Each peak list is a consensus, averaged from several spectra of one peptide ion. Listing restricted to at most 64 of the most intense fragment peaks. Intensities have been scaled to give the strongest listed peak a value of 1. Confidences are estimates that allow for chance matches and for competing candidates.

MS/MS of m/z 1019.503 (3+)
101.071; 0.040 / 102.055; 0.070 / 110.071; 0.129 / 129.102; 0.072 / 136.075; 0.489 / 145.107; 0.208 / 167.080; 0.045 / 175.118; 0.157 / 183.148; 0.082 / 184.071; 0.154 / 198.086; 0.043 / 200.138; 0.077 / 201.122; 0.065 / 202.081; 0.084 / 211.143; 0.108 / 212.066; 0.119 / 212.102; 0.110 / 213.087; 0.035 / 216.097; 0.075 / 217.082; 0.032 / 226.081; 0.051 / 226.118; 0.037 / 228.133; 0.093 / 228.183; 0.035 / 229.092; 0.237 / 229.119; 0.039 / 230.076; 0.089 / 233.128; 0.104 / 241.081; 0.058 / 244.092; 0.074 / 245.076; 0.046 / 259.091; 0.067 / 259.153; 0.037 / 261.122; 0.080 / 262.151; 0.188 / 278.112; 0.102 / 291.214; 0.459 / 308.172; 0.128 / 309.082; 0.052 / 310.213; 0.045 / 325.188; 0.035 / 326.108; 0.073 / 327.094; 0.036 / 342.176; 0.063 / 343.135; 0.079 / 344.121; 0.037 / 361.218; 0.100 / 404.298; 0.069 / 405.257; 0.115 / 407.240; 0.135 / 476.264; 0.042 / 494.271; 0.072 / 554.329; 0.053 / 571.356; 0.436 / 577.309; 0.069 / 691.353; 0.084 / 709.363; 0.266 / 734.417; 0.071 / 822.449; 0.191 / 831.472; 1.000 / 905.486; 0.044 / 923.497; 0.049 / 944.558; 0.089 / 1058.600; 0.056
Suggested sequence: (itraq4)-YVSTNITNNYNNNNNNNIPYPLVSR, probability 99%
Molecular formula: C129[13C]3H202N39[15N]O44
Calculated monoisotopic mass: 3055.4870 Da
Backbone bonds with an ion: 14 of 24
Fragment ions: 175.12 y1; 262.15 y2; 361.22 y3; 571.36 y5; 734.42 y6; 831.47 y7; 944.56 y8; 1058.60 y9; 308.17 b1; 407.24 b2; 494.27 b3; 709.36 b5; 822.45 b6; 923.50 b7; 554.33 y5-NH3; 476.26 b3-H2O; 577.31 b4-H2O; 691.35 b5-H2O; 905.49 b7-H2O; 183.15 internal IP-CO; 198.09 internal TN-H2O; 200.14 internal NI-CO; 211.14 internal IP; 216.10 internal TN; 228.13 internal NI; 229.09 internal NN; 233.13 internal PY-CO; 261.12 internal PY; 278.11 internal NY; 310.21 internal PLV; 325.19 internal NIP; 342.18 internal NNI; 343.14 internal NNN; 136.08 imm. Y; 145.11 intact tag

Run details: The sample originates from Plasmodium falciparum. Precursors were fragmented using HCD.